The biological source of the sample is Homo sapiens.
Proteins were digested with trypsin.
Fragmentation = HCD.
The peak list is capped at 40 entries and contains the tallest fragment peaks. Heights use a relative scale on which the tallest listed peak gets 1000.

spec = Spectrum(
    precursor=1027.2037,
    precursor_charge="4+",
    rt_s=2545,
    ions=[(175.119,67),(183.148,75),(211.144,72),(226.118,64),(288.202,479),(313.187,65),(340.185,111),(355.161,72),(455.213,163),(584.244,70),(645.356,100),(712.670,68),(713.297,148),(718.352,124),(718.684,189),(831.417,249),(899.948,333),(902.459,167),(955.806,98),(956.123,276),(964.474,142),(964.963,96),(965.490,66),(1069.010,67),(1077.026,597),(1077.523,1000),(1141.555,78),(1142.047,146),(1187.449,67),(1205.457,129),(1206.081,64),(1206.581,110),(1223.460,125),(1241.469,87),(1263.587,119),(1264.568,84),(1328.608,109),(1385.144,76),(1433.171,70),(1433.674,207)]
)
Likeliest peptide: GTGSGEDSSTSSSTPLEDEEPQEPNRLETGEAGEELDLR
Chance of being right: 90%
Modifications: none | Formula: C164H261N47O76 | Monoisotopic mass: 4104.8003 Da | Error: -3.6 ppm | Matched intensity: 78% | Cleavages seen: 12 of 38 | Protein match: Reticulon-2 (RTN2, O75298) | Residues: 153-191 | Species: Homo sapiens | Stretches of unproven order: G1-T14, P15-E17, P21-Q22, P24-E31, G33-E34, E35-D37
Fragment matches:
- 175.119: y1
- 288.202: y2
- 645.356: y5
- 831.417: y7
- 902.459: y8
- 899.948: y16²⁺
- 964.474: y17²⁺
- 1077.026: y19²⁺
- 718.352: y19³⁺
- 1141.555: y20²⁺
- 1206.081: y21²⁺
- 1263.587: y22²⁺
- 1433.171: y25²⁺
- 1241.469: b14
- 1223.460: b14-H2O
- 183.148: int(PL-CO)
- 211.144: int(PL)
- 226.118: int(PQ)
- 340.185: int(PLE)
- 355.161: int(EPQ)
- 455.213: int(PLED)
- 713.297: int(PLEDEE)
- 718.684: y19³⁺ 13C
- 1077.523: y19²⁺ 13C
- 1206.581: y21²⁺ 13C
- 1433.674: y25²⁺ 13C